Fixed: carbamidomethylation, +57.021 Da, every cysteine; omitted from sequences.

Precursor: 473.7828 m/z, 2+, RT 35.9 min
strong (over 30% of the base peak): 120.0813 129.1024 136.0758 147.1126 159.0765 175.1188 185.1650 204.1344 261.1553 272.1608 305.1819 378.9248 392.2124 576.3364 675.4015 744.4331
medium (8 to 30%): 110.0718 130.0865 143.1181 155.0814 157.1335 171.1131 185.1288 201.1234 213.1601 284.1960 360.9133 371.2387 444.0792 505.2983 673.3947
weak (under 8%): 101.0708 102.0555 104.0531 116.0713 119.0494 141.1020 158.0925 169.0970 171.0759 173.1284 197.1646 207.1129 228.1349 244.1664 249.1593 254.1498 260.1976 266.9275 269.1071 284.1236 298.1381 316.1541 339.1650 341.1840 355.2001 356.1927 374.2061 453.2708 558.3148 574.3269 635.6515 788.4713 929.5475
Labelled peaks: 576.3364 y6 | 129.1024 y1-H2O | 675.4015 y7 | 392.2124 y4 | 185.1650 internal IV-CO | 305.1819 y3 | 159.0765 b2 | 147.1126 y1 | 204.1344 y2 | 272.1608 b3 | 505.2983 y5 | 130.0865 y1-NH3 | 143.1181 internal VA-CO | 171.1131 internal VA | 213.1601 internal IV | 157.1335 internal AI-CO | 284.1960 internal AIV | 201.1234 internal LS | 185.1288 internal AI | 173.1284 internal LS-CO | 374.2061 y4-H2O | 254.1498 b3-H2O | 244.1664 a3
Top candidate: SAIVALSTGK
Reliability: 99%
Next best: none
Chemical formula: C41H75N11O14 | Calculated monoisotopic mass: 945.5495 Da | Mass error: +1.6 ppm | Bond coverage: 8 of 9 | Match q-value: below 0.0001 | Source protein: Holliday junction branch migration complex subunit RuvA (ruvA, A0A0B7GU66) | Location: 194-203

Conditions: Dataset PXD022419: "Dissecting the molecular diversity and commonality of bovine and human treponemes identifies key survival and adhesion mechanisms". Conditions of this sample: material: cell pellet. The digest was prepared with trypsin. MS instrument: Q Exactive.